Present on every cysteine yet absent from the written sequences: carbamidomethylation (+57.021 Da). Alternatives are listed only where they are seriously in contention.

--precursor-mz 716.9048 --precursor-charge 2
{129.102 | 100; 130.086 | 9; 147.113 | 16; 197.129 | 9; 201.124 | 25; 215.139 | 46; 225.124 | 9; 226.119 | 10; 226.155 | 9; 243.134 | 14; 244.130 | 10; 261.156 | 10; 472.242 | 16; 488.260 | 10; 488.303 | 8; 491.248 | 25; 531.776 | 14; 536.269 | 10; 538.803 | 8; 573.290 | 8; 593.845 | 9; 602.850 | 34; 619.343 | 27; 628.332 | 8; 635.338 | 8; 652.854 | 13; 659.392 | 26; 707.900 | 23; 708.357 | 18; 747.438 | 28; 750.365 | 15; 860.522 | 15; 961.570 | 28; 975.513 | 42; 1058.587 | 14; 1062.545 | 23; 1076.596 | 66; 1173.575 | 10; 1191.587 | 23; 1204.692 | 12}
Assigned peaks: y1 +K 147.113, y2 +N 261.156, y8 961.570, y9 +D 1076.596, y9^2+ 538.803, y11^2+ +N[+0.9840]I 652.854, b2 +KN[+0.9840] 244.130, b4 +ID 472.242, y1-18 129.102, y1-17 130.086, y9-18 1058.587, b2-18 226.119, b11-17^2+ 635.338, p-18^2+ 707.900
Putative IDs:
1. KN[+0.9840]IDINVVKFNK [high]
Error: -9.4 ppm
Matched intensity: 41%
Residues the ladder does not order: I5-F10

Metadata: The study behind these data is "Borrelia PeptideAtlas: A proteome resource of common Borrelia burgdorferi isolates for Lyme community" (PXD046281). The sample under study is from Borreliella burgdorferi. Conditions of this sample: run type: fraction series; strain: B31-5A4; extract: total proteome, high pH reversed-phase fractionation; fraction: fraction 6.